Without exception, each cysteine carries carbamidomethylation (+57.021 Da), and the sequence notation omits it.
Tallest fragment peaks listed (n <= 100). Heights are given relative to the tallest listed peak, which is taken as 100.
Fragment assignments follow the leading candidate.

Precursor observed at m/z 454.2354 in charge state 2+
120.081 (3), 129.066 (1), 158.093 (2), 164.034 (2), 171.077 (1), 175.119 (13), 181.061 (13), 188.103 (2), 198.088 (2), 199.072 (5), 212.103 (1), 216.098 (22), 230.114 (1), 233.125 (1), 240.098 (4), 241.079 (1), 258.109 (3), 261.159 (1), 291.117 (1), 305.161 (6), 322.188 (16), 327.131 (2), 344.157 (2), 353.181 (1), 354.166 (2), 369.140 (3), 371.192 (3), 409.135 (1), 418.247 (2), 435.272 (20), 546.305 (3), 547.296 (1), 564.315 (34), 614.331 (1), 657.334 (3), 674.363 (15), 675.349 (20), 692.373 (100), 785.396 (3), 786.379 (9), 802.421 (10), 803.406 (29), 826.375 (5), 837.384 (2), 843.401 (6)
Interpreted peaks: 175.119 (y1), 322.188 (y2), 435.272 (y3), 564.315 (y4), 692.373 (y5), 216.098 (b2), 344.157 (b3), 158.093 (y1-NH3), 305.161 (y2-NH3), 418.247 (y3-NH3), 546.305 (y4-H2O), 674.363 (y5-H2O), 675.349 (y5-NH3), 802.421 (y6-H2O), 803.406 (y6-NH3), 198.088 (b2-H2O), 199.072 (b2-NH3), 327.131 (b3-NH3), 188.103 (a2), 230.114 (internal QE-CO), 240.098 (internal QE-H2O), 258.109 (internal QE), 261.159 (internal LF), 353.181 (internal QEL-H2O), 371.192 (internal QEL), 120.081 (Imm-F)
Best hit: SQQELFR
Est. probability: 99%
PTMs: none
Bond coverage: 5 of 6
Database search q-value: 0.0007
Neutral mass: 906.456 Da
Order not fixed by the main ion series: S1-Q2

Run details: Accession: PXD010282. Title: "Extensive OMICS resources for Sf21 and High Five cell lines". The study's record names Spodoptera frugiperda and Trichoplusia ni. Conditions of this sample: strain: High Five; material: cells; extract: tryptic peptides, high pH reversed-phase prefractionated; method: MaxQuant Andromeda peak list, HCD FTMS. The digest was prepared with trypsin. Fragment peaks have been charge-reduced to 1+ wherever their charge could be determined.